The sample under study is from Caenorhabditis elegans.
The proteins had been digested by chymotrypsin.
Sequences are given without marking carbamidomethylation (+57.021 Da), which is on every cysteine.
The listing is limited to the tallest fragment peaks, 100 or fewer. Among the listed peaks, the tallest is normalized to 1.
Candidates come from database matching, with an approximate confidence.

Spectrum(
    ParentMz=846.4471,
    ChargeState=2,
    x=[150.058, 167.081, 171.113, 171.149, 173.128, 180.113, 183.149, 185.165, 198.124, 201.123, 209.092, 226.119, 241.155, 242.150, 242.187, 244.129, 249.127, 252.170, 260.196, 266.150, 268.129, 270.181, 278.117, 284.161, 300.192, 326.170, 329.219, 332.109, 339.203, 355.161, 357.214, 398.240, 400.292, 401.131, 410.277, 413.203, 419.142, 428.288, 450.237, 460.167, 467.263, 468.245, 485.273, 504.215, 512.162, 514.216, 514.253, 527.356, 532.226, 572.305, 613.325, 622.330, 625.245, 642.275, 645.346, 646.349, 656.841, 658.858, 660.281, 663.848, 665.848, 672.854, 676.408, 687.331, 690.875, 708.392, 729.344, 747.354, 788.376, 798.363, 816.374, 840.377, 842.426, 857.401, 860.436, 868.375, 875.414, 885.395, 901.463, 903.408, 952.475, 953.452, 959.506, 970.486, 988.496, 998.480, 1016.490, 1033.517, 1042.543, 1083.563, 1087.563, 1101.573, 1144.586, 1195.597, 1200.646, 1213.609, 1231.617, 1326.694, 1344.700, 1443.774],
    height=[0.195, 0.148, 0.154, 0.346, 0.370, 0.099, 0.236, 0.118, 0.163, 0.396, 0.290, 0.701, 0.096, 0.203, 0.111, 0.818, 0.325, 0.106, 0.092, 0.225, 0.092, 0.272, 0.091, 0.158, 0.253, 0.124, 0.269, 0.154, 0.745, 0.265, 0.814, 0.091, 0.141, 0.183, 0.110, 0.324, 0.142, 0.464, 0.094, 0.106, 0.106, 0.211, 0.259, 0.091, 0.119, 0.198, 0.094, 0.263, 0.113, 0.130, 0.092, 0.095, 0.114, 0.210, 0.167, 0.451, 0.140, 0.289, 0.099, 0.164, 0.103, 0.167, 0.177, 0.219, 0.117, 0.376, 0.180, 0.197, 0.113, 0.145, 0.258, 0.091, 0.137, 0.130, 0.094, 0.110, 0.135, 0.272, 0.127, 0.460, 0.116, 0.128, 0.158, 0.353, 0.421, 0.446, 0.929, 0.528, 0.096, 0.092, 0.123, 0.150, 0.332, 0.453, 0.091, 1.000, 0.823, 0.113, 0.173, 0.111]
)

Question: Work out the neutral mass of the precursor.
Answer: 1690.880 Da, i.e. (m/z − 1.00728) × 2.

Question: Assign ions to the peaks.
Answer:
| m/z | ion |
|---|---|
| 150.058 | y1 |
| 249.127 | y2 |
| 676.408 | y6 |
| 244.129 | b2 |
| 357.214 | b3 |
| 485.273 | b4 |
| 572.305 | b5 |
| 687.331 | b6 |
| 816.374 | b7 |
| 903.408 | b8 |
| 1016.490 | b9 |
| 1144.586 | b10 |
| 1231.617 | b11 |
| 1344.700 | b12 |
| 672.854 | b12^2 |
| 1443.774 | b13 |
| 226.119 | b2-H2O |
| 339.203 | b3-H2O |
| 467.263 | b4-H2O |
| 468.245 | b4-NH3 |
| 798.363 | b7-H2O |
| 885.395 | b8-H2O |
| 998.480 | b9-H2O |
| 1213.609 | b11-H2O |
| 1326.694 | b12-H2O |
| 663.848 | b12-H2O^2 |
| 329.219 | a3 |
| 788.376 | a7 |
| 875.414 | a8 |
| 988.496 | a9 |
| 173.128 | internal-SI-CO |
| 201.123 | internal-SI |
| 242.150 | internal-LQ |
| 242.187 | internal-KL |
| 300.192 | internal-SIV |
| 332.109 | internal-SDE |
| 419.142 | internal-SDES |
| 428.288 | internal-KSIV |
| 460.167 | internal-QSDE |

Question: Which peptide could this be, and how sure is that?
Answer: DKLQSDESIKSIVVM
Est. probability: 99%
Other candidates: -

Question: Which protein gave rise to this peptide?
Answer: Trifunctional enzyme subunit alpha, mitochondrial (ech-1.2, Q9GYT0), residues 95 to 109.

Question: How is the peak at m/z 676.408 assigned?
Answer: You are looking at y6 at m/z 676.408, which corresponds to the last 6 residues (KSIVVM), charge 1+.

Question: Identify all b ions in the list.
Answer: b2, b3, b4, b5, b6, b7, b8, b9, b10, b11, b12 and b13.

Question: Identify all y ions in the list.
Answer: y1, y2 and y6.